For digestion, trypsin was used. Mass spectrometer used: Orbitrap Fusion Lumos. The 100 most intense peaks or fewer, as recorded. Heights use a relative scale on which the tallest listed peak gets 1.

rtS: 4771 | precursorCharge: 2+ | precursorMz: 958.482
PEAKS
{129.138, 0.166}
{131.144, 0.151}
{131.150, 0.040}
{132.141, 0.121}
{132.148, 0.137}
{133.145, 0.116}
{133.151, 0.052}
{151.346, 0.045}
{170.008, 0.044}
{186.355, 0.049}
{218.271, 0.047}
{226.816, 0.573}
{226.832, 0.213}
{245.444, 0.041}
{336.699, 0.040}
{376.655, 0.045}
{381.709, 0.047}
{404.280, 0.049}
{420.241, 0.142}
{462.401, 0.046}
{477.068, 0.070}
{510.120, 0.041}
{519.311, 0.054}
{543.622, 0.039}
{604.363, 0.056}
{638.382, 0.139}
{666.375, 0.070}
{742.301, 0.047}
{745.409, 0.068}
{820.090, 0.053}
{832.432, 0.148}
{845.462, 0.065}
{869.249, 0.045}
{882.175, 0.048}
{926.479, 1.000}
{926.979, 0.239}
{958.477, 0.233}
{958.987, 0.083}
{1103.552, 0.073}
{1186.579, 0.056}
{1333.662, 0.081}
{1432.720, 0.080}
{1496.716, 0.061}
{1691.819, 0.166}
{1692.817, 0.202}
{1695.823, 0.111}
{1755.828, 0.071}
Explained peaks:
- 926.479: precursor-CH4SO++
- 926.979: precursor-CH4SO++ 13C
- 958.477: precursor++
- 129.138: reporter ion
- 131.144: reporter ion
- 832.432: y7
- 420.241: b1
- 638.382: a3
- 132.148: reporter ion
- 132.141: reporter ion
- 133.145: reporter ion
- 958.987: precursor++ 13C
- 1333.662: y12-CH4SO
- 1432.720: y13-CH4SO
- 1103.552: y10
- 666.375: b3
- 1496.716: y13
- 1186.579: y11-CH4SO
- 519.311: b2
- 133.151: reporter ion
- 131.150: reporter ion
Matches:
  [TMTpro]-DVFM[Oxidation]GVDELQVGMR 0.90
Mods: a TMTpro tag on the N-terminus and oxidation on M4; Molecular formula: C76[13C]7H135N19[15N]2O26S2; Backbone bonds with an ion: 5 of 13